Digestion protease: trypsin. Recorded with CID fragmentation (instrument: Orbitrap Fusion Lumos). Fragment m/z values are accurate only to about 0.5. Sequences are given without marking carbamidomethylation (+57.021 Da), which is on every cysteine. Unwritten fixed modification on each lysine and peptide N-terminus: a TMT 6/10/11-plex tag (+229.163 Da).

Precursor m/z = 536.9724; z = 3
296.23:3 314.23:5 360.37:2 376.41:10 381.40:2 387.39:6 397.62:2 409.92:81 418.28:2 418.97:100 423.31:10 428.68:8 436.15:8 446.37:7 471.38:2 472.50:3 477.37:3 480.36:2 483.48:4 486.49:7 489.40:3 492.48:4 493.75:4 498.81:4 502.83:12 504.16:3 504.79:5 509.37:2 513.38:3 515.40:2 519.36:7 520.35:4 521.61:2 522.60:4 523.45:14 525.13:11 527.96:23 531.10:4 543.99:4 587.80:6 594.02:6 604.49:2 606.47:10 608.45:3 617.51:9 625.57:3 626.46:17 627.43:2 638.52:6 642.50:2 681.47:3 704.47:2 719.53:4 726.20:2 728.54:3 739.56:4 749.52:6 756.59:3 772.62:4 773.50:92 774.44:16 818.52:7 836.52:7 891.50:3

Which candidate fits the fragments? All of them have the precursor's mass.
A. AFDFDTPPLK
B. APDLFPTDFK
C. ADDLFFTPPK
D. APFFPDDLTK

Option B: APDLFPTDFK. b and y ions with a match: 3 for A, 11 for B, 5 for C and 3 for D.

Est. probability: 99%
What each peak is:
y1	376.41
y5-H2O^2+	409.92
y5^2+	418.97
y6^2+	492.48
b3	513.38
y2	523.45
y8^2+	606.47
b9^2+	617.51
b4	626.46
b4 iso1	627.43
y3	638.52
y4	739.56
b5	773.50
b5 iso1	774.44
y5	836.52